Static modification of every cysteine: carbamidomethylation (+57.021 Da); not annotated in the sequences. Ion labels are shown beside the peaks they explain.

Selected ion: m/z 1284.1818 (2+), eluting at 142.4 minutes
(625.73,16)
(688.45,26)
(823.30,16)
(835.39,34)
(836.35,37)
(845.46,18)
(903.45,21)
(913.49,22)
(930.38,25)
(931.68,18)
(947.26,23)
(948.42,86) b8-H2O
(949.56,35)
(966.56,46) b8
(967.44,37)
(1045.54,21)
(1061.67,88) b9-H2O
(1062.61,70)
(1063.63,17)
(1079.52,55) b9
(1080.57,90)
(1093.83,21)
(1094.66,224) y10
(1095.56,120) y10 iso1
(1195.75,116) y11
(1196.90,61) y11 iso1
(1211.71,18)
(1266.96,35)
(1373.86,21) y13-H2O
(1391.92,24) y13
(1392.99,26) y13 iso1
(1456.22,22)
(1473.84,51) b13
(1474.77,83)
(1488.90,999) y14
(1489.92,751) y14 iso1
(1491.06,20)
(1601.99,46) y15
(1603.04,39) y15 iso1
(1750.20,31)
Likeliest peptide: ISFNDIEFLPPVTPPNNVIAFGR(+10.01)
Conf.: 0.60
Could also be: -

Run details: organism=Staphylococcus aureus subsp. aureus str. Newman. The digesting enzyme was trypsin. The fragmentation method was CID. Expect fragment mass errors of up to 0.5 m/z.